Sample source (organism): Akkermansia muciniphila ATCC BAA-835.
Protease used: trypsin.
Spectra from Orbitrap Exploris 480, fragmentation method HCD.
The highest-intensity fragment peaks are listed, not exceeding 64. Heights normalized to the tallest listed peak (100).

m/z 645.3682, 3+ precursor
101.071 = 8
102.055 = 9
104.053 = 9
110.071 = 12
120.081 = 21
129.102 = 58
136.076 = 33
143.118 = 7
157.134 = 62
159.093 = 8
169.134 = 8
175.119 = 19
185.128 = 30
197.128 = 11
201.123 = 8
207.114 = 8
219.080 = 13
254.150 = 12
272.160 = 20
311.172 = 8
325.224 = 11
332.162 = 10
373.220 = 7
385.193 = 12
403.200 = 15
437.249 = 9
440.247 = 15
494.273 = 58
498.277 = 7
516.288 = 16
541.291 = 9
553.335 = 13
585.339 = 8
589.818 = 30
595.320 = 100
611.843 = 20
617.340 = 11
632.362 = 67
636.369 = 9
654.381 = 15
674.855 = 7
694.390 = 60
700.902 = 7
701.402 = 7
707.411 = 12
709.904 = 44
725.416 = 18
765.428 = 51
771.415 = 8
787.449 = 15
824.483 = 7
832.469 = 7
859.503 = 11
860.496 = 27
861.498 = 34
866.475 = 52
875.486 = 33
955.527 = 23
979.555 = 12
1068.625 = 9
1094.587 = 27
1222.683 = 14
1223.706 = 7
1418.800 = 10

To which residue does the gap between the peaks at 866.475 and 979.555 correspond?
Spacing 113.080 -> leucine or isoleucine (L/I), residue mass 113.084.

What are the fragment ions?
y(1) +R = 175.119, y(3) +YV = 437.249, y(4) +G = 494.273, y(5) +T = 595.320, y(6) +V = 694.390, y(7) +A = 765.428, y(8) +T = 866.475, y(9) +I = 979.555, y(10) +D = 1094.587, y(11) +K = 1222.683, y(11)++ = 611.843, y(13) +PV = 1418.800, y(13)++ = 709.904, y(16)++ +SML = 875.486, b(2) +AL = 185.128, b(3) +S = 272.160, b(4) +M = 403.200, b(5) +L = 516.288, b(9) = 955.527, b(10) +I = 1068.625, b(11)++ +T = 585.339, y(13)-H2O++ = 700.902, b(3)-H2O = 254.150, b(4)-H2O = 385.193, b(5)-H2O = 498.277, a(2) = 157.134, int PV-CO = 169.134, int PV = 197.128, int LS = 201.123, int SM = 219.080, int PVK = 325.224, int LSM = 332.162, int PVKDI = 553.335, int PVKDIT = 654.381, immonium M = 104.053, immonium Y = 136.076, y(13)-H2O++ iso1 = 701.402

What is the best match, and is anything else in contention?
#1 ALSMLPVKDITAVTGYVR, 99%

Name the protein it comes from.
Cys-tRNA(Pro)/Cys-tRNA(Cys) deacylase (Amuc_1956, B2UNQ3), residues 86 to 103.

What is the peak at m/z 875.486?
The annotation at m/z 875.486 is y(16)++, which stands for the last 16 residues (SMLPVKDITAVTGYVR), charge 2+.